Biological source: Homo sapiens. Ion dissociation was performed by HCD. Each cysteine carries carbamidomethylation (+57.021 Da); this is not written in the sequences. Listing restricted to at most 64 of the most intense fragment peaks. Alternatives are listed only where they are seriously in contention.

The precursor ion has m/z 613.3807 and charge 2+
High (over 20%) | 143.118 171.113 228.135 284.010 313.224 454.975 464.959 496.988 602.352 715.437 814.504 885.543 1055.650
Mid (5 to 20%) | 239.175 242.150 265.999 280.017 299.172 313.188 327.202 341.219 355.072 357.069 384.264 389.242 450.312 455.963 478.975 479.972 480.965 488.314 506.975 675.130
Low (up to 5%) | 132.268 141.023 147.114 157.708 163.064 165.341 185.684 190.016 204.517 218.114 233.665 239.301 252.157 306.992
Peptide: AVGLAVLNVLEK
Estimated confidence: near certain, 99%
Runners-up: none
Modifications: none
Explained intensity: 70%
Marked peaks: 143.12 a2+ | 885.54 y8+ | 1055.65 y10+ | 228.14 b3+ | 171.11 b2+ | 715.44 y6+ | 814.50 y7+ | 313.22 a4+ | 602.35 y5+ | 341.22 b4+ | 242.15 GLA internal | 389.24 y3+ | 327.20 VLN internal | 488.31 y4+ | 147.11 y1+